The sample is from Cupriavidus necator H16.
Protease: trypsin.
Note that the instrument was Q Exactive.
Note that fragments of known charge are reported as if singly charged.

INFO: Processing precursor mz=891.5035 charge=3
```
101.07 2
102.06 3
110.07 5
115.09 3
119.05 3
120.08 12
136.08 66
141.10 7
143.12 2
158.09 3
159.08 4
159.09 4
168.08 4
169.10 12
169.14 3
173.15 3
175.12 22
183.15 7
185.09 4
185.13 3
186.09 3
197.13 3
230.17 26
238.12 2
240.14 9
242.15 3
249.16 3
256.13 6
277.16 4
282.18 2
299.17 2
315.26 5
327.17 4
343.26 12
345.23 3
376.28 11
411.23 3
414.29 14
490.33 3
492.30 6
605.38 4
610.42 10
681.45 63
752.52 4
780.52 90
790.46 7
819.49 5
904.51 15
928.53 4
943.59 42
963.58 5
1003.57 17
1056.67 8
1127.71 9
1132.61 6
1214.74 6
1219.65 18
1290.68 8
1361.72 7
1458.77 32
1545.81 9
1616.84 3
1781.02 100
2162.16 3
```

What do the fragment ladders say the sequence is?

Converting the precursor at m/z 891.5035 (3+) to neutral mass gives 2671.489 Da.

y fragments, read from the C-terminus, starting with one water and one proton (19.018):
y1 175.12: +156.10 = R
y3 345.23: +170.11 = a gap, perhaps A + V, or G + L/I
y4 492.30: +147.07 = F
y5 605.38: +113.08 = L/I
y7 790.46: +185.08 = a gap, perhaps A + N, or G + Q
y8 904.51: +114.05 = N
y9 1003.57: +99.06 = V
y10 1132.61: +129.04 = E
y11 1219.65: +87.04 = S
y12 1290.68: +71.03 = A
y13 1361.72: +71.04 = A
y14 1458.77: +97.05 = P
y15 1545.81: +87.04 = S
y16 1616.84: +71.03 = A
y ion 2162.16: +545.32 = a stretch of undetermined residues
Delta (MH+ - last y): 510.34 = a stretch of undetermined residues

b ions, from the N-terminus, starting at a proton (1.007):
b1 343.26: +342.25 = L/I with the terminal +229.16
b2 414.29: +71.03 = A
b4 610.42: +196.13 = a gap, perhaps P + V
b5 681.45: +71.03 = A
b6 780.52: +99.07 = V
b7 943.59: +163.07 = Y
b8 1056.67: +113.08 = L/I
b9 1127.71: +71.04 = A
b10 1214.74: +87.03 = S

b 414.29 plus y 2162.16 differs from the neutral mass plus two protons by 97.05 = P
b 610.42 plus y 2162.16 differs from the neutral mass plus two protons by 99.08 = V

Partial sequence: [TMT6plex]-LAPVAVYLASPAASEVN<185.08>LF<170.11>R. Leu and Ile weigh the same, so both are written L.

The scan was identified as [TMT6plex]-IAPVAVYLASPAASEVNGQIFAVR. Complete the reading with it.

185.08 Da is GQ, whose residues add up to 185.080.
170.11 Da is AV, whose residues add up to 170.106.
Its calculated mass is 2671.490 Da, and the precursor gives 2671.489.

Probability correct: 99%
Assignments:
mz,ion
101.07,Imm-Q
102.06,Imm-E
120.08,Imm-F
136.08,Imm-Y
141.10,internal AP-CO
158.09,y1-NH3
159.08,internal AS
169.10,internal AP
169.14,internal PV-CO
175.12,y1
185.09,internal SP
185.13,internal LA
186.09,internal GQ
197.13,internal PV
230.17,whole tag
238.12,internal ASP-H2O
240.14,internal PAA
242.15,internal QI
249.16,internal YL-CO
256.13,internal ASP
277.16,internal YL
299.17,internal GQI
315.26,a1
327.17,internal ASPA
343.26,b1
345.23,y3
414.29,b2
492.30,y4
605.38,y5
610.42,b4
681.45,b5
752.52,a6
780.52,b6
790.46,y7
904.51,y8
943.59,b7
1003.57,y9
1056.67,b8
1127.71,b9
1132.61,y10
1214.74,b10
1219.65,y11
1290.68,y12
1361.72,y13
1458.77,y14
1545.81,y15
1616.84,y16
2162.16,y21